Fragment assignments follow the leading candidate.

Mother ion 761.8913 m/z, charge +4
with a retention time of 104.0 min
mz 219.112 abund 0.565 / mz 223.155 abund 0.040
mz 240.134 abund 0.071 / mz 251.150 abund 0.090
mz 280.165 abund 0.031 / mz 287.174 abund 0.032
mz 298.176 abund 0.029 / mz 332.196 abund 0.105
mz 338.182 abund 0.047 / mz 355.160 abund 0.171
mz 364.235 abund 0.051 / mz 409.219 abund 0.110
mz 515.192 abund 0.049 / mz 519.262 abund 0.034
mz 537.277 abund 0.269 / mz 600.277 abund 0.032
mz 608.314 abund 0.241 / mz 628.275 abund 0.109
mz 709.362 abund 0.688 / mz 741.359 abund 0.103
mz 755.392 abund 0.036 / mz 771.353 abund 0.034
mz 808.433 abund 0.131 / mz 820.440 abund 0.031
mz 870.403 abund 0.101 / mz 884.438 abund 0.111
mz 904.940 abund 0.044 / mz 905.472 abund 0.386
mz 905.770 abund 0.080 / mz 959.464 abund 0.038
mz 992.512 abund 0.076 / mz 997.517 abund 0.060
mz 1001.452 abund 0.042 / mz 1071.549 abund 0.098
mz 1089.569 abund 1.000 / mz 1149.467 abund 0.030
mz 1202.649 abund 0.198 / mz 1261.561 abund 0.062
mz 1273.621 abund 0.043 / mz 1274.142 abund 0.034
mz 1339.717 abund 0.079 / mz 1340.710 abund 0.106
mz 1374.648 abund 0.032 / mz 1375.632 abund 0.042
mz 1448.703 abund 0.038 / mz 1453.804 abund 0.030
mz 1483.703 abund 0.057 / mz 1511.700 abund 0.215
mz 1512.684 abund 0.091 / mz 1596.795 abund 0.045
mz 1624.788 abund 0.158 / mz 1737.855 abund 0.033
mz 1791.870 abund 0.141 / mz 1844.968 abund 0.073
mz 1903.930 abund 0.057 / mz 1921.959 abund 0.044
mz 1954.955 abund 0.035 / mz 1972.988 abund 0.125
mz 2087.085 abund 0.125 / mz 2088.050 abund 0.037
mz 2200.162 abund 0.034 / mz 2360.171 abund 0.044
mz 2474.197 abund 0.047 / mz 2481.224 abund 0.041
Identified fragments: y2 +YR (338.182), y3 +A (409.219), y4 +Q (537.277), y5 +A (608.314), y6 +T (709.362), y7 +V (808.433), y9 +SP (992.512), y10 +P (1089.569), y11 +L (1202.649), y12 +H (1339.717), y17 (1972.988), b2 +AF (219.112), b3 +L (332.196), b9 (959.464), y10-H2O (1071.549), internal LH-CO (223.155), internal PAA (240.134), internal LH (251.150), internal LPS-H2O (280.165), internal LPS (298.176), internal PAAD (355.160), internal ILH (364.235), internal PAADC[+57.0215] (515.192), internal PAADC[+57.0215]L (628.275), y12 isotope (1340.710)
Suggested sequence: AFLPAADC[+57.0215]LLEMM[+15.9949]ILHLPSPVTAQAYR
Conf.: low, 60%
Lower-ranked matches: AFLPAADC[+57.0215]LLEM[+15.9949]MILHLPSPVTAQAYR (very low, 35%)
Source protein: Elongation factor 2 (SMACR_00852, A0A8S9A7J5); Organism: Sordaria macrospora; Neutral mass: 3043.536 Da

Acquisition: Species: Sordaria macrospora. Protease for the digest: trypsin.